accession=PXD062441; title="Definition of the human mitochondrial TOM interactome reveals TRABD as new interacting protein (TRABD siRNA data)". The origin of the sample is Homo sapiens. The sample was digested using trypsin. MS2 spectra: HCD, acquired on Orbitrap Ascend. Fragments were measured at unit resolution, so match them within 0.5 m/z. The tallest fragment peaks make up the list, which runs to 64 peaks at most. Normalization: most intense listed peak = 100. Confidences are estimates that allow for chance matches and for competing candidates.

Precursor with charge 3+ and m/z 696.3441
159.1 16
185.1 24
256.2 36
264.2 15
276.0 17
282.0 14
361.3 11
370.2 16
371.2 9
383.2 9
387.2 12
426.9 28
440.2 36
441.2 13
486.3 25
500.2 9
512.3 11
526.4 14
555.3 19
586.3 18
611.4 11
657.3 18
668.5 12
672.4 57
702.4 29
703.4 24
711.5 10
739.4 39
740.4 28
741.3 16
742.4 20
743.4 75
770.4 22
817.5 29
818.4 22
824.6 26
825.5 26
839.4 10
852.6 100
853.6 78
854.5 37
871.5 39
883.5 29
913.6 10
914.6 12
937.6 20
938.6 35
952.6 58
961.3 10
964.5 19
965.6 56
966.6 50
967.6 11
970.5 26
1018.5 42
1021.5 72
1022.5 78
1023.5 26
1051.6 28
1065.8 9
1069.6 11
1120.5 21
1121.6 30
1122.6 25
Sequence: FSDHVALLSVFQAWDDAR(+10.01) [0.99]
PTMs: a heavy SILAC label on R18 | Calculated mass: 2086.0148 Da | Backbone bonds with an ion: 12 of 17 | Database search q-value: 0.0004 | Precursor neutral mass: 2086.010 Da | Order taken from the database: F1-V5, S9-V10
Fragment ions:
- imm W, 159.1
- y1, 185.1
- y2, 256.2
- y3, 371.2
- y4, 486.3
- b10-H2O²⁺, 526.4
- b5, 586.3
- b6, 657.3
- y5, 672.4
- a7 or y13-H2O²⁺, 742.4
- y6, 743.4
- b7, 770.4
- y7, 871.5
- b8, 883.5
- b9 or y17²⁺, 970.5
- y8, 1018.5
- b10-H2O, 1051.6
- b10, 1069.6